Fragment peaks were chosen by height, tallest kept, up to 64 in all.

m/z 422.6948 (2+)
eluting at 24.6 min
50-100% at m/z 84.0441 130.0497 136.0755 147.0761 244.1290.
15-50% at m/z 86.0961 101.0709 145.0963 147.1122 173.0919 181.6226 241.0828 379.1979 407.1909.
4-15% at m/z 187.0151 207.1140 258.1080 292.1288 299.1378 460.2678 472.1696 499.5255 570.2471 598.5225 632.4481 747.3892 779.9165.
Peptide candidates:
#1 TAAYYQQ, 0.98
PTMs: none
Error: -1.5 ppm
Bonds covered: 4 of 6
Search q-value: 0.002
Peptide ends: one end was not made by the enzyme
Order taken from the database: T1-A2, Y5-Q6
Fragment matches:
- 84.0441: Imm-Q-NH3
- 101.0709: Imm-Q
- 130.0497: y1-NH3
- 136.0755: Imm-Y
- 145.0963: a2
- 147.0761: y1
- 173.0919: b2
- 244.1290: b3
- 258.1080: y2-NH3
- 292.1288: int YQ
- 379.1979: a4
- 407.1909: b4

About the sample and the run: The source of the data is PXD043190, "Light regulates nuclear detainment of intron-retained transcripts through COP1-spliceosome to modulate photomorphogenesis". The sample material stems from Arabidopsis thaliana. Recorded for this sample: genotype: DCS2 overexpression (YFP tag); treatment: immunoprecipitation bait DCS2 (YFP tag). The digesting enzyme was trypsin. Setup: Orbitrap Fusion, HCD.